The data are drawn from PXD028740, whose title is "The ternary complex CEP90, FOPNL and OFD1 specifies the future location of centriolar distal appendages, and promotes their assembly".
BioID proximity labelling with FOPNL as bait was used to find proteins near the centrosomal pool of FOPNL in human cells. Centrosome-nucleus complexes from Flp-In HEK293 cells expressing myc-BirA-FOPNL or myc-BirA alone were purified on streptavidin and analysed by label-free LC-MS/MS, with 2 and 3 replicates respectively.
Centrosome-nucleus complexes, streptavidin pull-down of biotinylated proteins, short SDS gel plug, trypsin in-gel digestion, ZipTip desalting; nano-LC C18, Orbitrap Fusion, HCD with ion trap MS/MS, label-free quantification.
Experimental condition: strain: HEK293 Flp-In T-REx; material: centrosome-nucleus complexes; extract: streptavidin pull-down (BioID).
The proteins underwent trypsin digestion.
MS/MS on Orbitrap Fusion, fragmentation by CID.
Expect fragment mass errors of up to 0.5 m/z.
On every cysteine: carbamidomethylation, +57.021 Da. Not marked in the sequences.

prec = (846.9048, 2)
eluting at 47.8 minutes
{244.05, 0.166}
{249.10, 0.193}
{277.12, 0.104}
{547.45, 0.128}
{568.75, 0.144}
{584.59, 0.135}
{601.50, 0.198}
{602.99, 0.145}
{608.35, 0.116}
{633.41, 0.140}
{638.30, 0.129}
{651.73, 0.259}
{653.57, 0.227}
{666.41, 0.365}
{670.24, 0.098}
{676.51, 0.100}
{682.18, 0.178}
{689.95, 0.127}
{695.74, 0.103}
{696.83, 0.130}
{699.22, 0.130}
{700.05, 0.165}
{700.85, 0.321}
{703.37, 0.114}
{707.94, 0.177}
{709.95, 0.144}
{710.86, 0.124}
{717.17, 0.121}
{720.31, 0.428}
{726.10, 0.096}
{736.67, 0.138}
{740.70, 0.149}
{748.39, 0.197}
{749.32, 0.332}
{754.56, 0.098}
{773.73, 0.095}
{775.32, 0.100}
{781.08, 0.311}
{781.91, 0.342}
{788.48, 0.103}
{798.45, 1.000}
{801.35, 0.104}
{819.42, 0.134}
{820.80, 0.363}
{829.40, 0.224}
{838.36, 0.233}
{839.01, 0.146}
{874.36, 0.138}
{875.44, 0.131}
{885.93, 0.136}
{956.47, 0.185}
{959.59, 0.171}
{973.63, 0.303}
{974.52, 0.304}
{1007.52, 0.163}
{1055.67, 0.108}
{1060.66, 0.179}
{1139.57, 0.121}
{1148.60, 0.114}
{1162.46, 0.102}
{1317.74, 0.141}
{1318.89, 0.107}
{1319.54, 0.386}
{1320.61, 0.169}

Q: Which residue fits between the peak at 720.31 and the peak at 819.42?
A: Here the gap is 99.11, a match for valine (V) with its residue mass of 99.07.

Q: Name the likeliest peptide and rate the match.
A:
#1 SGKGDSTLQVSSGLNEN (confidence 0.99)

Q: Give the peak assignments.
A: y6 or b7 = 633.41, y7-NH3 = 703.37, y7 = 720.31, b16++ = 781.08, y8 = 819.42, b9 = 874.36, b10 = 973.63, y10 or b11 = 1060.66, b14 = 1317.74, b14 isotope = 1318.89

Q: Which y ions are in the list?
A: y7 and y8.

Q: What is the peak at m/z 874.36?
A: The peak at m/z 874.36 comes from b9, that is, the first 9 residues (SGKGDSTLQ), charge 1+.

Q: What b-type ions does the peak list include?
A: b9, b10, b14 and b16.

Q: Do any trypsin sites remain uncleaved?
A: Uncut after K3; total 1.